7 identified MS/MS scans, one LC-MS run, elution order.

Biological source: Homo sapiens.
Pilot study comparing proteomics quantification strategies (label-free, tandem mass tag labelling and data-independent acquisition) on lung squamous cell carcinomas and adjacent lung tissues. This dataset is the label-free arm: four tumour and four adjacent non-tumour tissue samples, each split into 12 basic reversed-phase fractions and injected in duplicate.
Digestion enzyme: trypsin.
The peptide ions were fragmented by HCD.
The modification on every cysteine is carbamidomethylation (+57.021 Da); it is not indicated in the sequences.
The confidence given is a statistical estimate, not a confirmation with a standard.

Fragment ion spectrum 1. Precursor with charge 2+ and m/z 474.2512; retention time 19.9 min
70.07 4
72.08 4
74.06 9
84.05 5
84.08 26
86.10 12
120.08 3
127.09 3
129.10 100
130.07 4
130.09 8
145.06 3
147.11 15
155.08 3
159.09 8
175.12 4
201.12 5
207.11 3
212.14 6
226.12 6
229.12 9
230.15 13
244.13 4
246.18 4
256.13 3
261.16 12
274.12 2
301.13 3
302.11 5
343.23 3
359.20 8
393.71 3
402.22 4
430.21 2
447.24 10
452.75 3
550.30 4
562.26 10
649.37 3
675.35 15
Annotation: immonium T at 74.06; immonium K-NH3 at 84.08; immonium L/I at 86.10; y1-H2O at 129.10; y1-NH3 at 130.09; b1 at 145.06; y1 at 147.11; immonium W at 159.09; y2-NH3 at 244.13; b2-NH3 at 256.13; y2 at 261.16; y6-NH3^2 at 393.71; y6^2 at 402.22; y3-NH3 at 430.21; y3 at 447.24; y4 at 562.26; y5 at 675.35
Rank 1: [+43.0058]-TKIDWNK (prob. 0.99)
Theoretical neutral mass: 946.4872 Da | Mass error: +0.6 ppm | Share of listed intensity explained: 70%

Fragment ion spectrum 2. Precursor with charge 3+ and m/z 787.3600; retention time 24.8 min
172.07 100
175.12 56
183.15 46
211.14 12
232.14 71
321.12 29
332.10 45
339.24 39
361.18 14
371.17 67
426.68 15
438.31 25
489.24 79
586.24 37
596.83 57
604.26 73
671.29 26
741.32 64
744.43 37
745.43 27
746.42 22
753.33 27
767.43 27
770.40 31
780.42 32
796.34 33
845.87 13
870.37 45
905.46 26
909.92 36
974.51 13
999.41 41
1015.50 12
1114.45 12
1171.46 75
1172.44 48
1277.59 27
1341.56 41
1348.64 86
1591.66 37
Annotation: b1 at 172.07; y1 at 175.12; internal PL-CO at 183.15; internal PL at 211.14; y2 at 232.14; b2 at 332.10; internal PLK at 339.24; y3 at 361.18; y6^2 at 371.17; y7-H2O^2 at 426.68; internal PLKV at 438.31; y4 at 489.24; y10^2 at 586.24; y5 at 604.26; y12^2 at 671.29; y6 at 741.32; y14^2 at 796.34; y15^2 at 845.87; y7 at 870.37; y16^2 at 909.92; y8 at 999.41; y9 at 1114.45; y10 at 1171.46; y12 at 1341.56; y14 at 1591.66
Rank 1: [+43.0058]-QCPLKVSYGIGDEEHDQEGR (prob. 0.99)
Theoretical neutral mass: 2359.0499 Da | Mass error: +3.5 ppm | Share of listed intensity explained: 69%

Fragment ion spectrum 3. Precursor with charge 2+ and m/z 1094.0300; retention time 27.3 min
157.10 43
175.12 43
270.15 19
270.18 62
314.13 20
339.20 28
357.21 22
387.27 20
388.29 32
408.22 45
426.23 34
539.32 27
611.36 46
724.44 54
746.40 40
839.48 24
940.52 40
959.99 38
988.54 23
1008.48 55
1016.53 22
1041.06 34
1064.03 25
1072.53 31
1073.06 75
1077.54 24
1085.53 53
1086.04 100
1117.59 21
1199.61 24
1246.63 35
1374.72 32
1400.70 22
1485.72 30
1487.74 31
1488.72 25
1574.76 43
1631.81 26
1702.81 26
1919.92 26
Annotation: y1 at 175.12; internal PTD at 314.13; y3 at 387.27; y5 at 611.36; y6 at 724.44; y7 at 839.48; y8 at 940.52; y19^2 at 1008.48; parent-NH3^2 at 1085.53; y10 at 1199.61; y12 at 1400.70; y13 at 1487.74; y14 at 1574.76; y16 at 1702.81
Rank 1: [+43.0058]-KPTDGASSSNCVTDISHLVR (prob. 0.99)
Theoretical neutral mass: 2186.0386 Da | Mass error: +3.1 ppm | Share of listed intensity explained: 35%

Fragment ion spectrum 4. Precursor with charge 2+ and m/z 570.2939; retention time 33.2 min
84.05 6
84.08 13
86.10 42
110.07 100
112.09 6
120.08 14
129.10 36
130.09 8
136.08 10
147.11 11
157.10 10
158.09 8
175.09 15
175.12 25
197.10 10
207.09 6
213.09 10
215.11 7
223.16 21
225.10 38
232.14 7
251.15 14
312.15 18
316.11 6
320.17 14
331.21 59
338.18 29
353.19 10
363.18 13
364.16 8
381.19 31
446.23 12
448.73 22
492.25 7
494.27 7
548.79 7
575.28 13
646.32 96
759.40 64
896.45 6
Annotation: immonium E-H2O at 84.05; immonium L/I at 86.10; immonium H at 110.07; immonium R-NH3 at 112.09; a1 at 129.10; b1 at 157.10; y1-NH3 at 158.09; y1 at 175.12; internal SH-CO at 197.10; internal SH-H2O at 207.09; y2-NH3 at 215.11; internal HI-CO at 223.16; internal SH at 225.10; y2 at 232.14; internal HI at 251.15; internal AED at 316.11; internal SHI-H2O at 320.17; y3 at 331.21; internal SHI at 338.18; a3 at 353.19; b3-H2O at 363.18; b3 at 381.19; y4 at 446.23; y8^2 at 448.73; y9^2 at 492.25; b4 at 494.27; y5 at 575.28; y6 at 646.32; y7 at 759.40; y8 at 896.45
Rank 1: [+43.0058]-LSHIAEDVGR (prob. 0.99)
Theoretical neutral mass: 1138.5731 Da | Mass error: +0.1 ppm | Share of listed intensity explained: 87%

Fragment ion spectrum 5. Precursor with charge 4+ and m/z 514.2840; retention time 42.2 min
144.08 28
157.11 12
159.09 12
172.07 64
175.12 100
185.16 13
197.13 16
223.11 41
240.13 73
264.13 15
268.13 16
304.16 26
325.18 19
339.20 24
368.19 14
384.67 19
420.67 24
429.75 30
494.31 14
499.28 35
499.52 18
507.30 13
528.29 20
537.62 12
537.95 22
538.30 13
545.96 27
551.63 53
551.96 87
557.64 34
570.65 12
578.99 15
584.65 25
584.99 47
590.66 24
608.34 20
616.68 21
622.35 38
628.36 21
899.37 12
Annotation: a1 at 144.08; y1-H2O at 157.11; b1 at 172.07; y1 at 175.12; b2-NH3 at 268.13; y2 at 304.16; y7^3 at 325.18; y8^3 at 368.19; y6^2 at 429.75; y13^3 at 557.64; y14^3 at 590.66; y15^3 at 628.36
Rank 1: [+43.0058]-QLVALLRDEDRLREER (prob. 0.99)
Theoretical neutral mass: 2053.1028 Da | Mass error: +2.0 ppm | Share of listed intensity explained: 34%

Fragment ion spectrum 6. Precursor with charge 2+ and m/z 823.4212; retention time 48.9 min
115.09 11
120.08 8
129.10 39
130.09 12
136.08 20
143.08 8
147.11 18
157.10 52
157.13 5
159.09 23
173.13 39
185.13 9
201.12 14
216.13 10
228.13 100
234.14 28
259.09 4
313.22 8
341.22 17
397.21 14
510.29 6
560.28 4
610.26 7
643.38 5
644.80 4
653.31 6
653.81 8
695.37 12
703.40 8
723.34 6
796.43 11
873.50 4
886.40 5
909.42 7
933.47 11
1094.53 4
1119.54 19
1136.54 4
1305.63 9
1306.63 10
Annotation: a1 at 129.10; y1-NH3 at 130.09; immonium Y at 136.08; y1 at 147.11; b1 at 157.10; internal AL-CO at 157.13; immonium W at 159.09; internal AL at 185.13; y2-H2O at 216.13; b2 at 228.13; y2 at 234.14; a3 at 313.22; b3 at 341.22; y3 at 397.21; y4 at 510.29; y10^2 at 560.28; y11-NH3^2 at 644.80; y11^2 at 653.31; y11^2 M+1 at 653.81; y6 at 695.37; y8 at 933.47; y10 at 1119.54; b10 at 1136.54; y11 at 1305.63; y11 M+1 at 1306.63
Rank 1: [+43.0058]-LALWGEHTGQLYSK (prob. 0.99)
Theoretical neutral mass: 1644.8260 Da | Mass error: +1.1 ppm | Share of listed intensity explained: 76%

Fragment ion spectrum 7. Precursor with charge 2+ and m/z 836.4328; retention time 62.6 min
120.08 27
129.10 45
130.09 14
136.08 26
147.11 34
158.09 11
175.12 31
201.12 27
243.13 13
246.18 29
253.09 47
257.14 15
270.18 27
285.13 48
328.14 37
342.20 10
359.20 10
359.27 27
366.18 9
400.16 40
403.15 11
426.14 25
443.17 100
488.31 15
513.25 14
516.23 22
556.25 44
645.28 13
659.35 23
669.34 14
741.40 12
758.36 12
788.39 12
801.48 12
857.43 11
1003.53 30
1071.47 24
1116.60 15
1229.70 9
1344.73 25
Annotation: immonium F at 120.08; y1-H2O at 129.10; y1-NH3 at 130.09; y1 at 147.11; internal IS at 201.12; internal EI at 243.13; y2 at 246.18; internal HD at 253.09; b2 at 328.14; internal DII at 342.20; y3 at 359.27; internal HDI at 366.18; internal SDAE at 403.15; b3 at 443.17; y4 at 488.31; b4 at 556.25; b5 at 669.34; y13^2 at 741.40; y7 at 801.48; y9 at 1003.53; b9 at 1071.47; y10 at 1116.60; y11 at 1229.70; y12 at 1344.73
Rank 1: [+43.0058]-FHDIISDAEIEIVK (prob. 0.99)
Theoretical neutral mass: 1670.8516 Da | Mass error: -0.3 ppm | Share of listed intensity explained: 65%